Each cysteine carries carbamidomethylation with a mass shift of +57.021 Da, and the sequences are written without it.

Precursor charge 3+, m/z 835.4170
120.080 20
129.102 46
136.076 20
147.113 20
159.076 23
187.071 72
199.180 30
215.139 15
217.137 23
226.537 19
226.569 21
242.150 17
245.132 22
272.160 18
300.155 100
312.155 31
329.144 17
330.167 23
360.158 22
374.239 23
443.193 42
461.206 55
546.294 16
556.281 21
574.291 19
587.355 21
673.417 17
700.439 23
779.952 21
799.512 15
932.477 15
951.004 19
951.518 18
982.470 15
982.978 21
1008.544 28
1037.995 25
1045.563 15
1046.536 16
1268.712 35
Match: DALIQNM(ox)TEEDWDKVINVNLK
Conf.: 0.90
Mods: oxidation on M7; Formula: C108H174N28O38S; Precursor mass error: +1.1 ppm; Explained intensity: 41%; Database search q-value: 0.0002; Source protein: Ketoreductase domain-containing protein (Ferpe_0221, H9UA29); Species: Fervidobacterium pennivorans; Measured neutral mass: 2503.229 Da; Order not fixed by the main ion series: D1-A2, I4-Q5, N6-K14, N17-V18, N19-L20
Labelled peaks: {"129.102": "y1-H2O", "147.113": "y1", "159.076": "a2", "187.071": "b2", "272.160": "a3", "300.155": "b3", "374.239": "y3", "587.355": "y5", "700.439": "y6", "799.512": "y7", "982.470": "y16++", "982.978": "y16++ M+1", "1037.995": "y17-NH3++"}

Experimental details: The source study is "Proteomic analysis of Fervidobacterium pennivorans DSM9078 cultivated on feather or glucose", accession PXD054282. The sample comes from Fervidobacterium pennivorans DSM 9078. Enzymatic digestion was performed using trypsin. For these measurements the instrument was Orbitrap Exploris 480.